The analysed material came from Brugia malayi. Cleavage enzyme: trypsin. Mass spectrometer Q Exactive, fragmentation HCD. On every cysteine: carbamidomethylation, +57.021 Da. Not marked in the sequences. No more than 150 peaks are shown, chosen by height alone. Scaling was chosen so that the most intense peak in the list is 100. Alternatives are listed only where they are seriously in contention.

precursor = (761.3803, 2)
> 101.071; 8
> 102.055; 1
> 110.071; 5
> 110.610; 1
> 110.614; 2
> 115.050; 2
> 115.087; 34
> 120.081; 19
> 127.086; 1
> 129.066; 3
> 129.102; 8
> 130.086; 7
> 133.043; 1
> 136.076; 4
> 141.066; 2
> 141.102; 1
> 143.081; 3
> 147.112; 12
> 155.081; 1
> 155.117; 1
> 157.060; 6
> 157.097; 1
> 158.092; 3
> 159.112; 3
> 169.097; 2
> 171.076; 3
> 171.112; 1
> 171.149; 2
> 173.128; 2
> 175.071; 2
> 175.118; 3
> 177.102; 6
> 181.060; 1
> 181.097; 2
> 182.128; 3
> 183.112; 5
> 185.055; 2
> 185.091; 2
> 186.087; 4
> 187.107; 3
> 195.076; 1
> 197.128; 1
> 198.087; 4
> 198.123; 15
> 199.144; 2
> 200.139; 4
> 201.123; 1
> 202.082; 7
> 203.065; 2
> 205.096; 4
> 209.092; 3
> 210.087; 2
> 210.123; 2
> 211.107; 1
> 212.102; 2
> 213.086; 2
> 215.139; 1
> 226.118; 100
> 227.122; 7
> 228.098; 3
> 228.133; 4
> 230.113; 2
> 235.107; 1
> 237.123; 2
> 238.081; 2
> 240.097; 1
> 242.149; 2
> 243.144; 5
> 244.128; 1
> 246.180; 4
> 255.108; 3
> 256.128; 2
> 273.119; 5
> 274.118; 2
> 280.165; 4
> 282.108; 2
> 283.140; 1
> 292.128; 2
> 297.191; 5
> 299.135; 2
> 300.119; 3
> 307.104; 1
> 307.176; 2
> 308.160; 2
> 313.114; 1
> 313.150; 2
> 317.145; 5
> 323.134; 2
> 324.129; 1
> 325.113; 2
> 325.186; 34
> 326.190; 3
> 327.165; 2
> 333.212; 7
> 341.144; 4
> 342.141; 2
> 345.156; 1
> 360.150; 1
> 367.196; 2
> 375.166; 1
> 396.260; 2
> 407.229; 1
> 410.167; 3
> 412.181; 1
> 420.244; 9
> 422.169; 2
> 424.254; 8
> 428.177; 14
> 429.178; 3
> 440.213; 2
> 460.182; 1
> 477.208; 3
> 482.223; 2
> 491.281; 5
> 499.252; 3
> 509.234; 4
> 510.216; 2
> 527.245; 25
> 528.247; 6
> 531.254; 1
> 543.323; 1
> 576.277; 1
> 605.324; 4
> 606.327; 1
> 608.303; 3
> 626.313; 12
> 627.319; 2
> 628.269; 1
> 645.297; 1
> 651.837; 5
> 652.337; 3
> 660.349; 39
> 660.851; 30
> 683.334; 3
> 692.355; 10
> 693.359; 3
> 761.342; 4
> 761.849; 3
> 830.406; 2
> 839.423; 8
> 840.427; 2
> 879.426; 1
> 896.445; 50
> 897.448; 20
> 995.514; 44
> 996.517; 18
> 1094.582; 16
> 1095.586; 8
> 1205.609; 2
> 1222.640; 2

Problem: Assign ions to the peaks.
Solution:
immonium Q: 101.071
immonium F: 120.081
y1-H2O+: 129.102
y1-NH3+: 130.086
y1+: 147.112
internal VG: 157.097
internal NA-CO: 158.092
internal SV-CO: 159.112
internal SV-H2O: 169.097
internal VV-CO: 171.149
a2+: 175.071
internal GF-CO: 177.102
b2-H2O+: 185.055
internal DP-CO: 185.091
internal NA: 186.087
internal SV: 187.107
internal PQ-CO: 198.123
internal VV: 199.144
internal QV-CO: 200.139
internal SN: 202.082
b2+: 203.065
internal GF: 205.096
internal DP: 213.086
internal PQ: 226.118
internal PQ isotope: 227.122
internal QV: 228.133
internal FS: 235.107
y2+: 246.180
internal SNA-H2O: 255.108
internal SNA: 273.119
internal GFS-H2O: 274.118
b3-H2O+: 282.108
internal GFS: 292.128
b3+: 300.119
internal PQV: 325.186
internal PQV isotope: 326.190
y3+: 333.212
internal DPQ: 341.144
internal SNAS: 360.150
b4-H2O+: 410.167
y4+: 420.244
internal PQVV: 424.254
b4+: 428.177
b4+ isotope: 429.178
y9-NH3++: 440.213
y5+: 491.281
a5+: 499.252
b5-H2O+: 509.234
b5-NH3+: 510.216
b5+: 527.245
b5+ isotope: 528.247
y6+: 605.324
y6+ isotope: 606.327
b6-H2O+: 608.303
b6+: 626.313
b6+ isotope: 627.319
y13-NH3++: 651.837
y13-NH3++ isotope: 652.337
y13++: 660.349
y13++ isotope: 660.851
b7+: 683.334
y7+: 692.355
y7+ isotope: 693.359
b8+: 830.406
y8+: 839.423
y8+ isotope: 840.427
y9-NH3+: 879.426
y9+: 896.445
y9+ isotope: 897.448
y10+: 995.514
y10+ isotope: 996.517
y11+: 1094.582
y11+ isotope: 1095.586
y12-NH3+: 1205.609
y12+: 1222.640

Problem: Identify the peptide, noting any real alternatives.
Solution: SDPQVVGFSNASSVK
Assignment confidence: 99%

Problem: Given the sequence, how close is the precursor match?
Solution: -0.7 ppm, based on a calculated m/z of 761.3808.

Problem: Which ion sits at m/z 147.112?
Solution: The annotation at m/z 147.112 is y1+, which stands for the last residue (K), charge 1+.

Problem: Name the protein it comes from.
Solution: BMA-ATTF-2, isoform c (Bma-attf-2, A0A1P6BX45), residues 22 to 36.

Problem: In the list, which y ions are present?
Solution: y1, y2, y3, y4, y5, y6, y7, y8, y9, y10, y11, y12 and y13.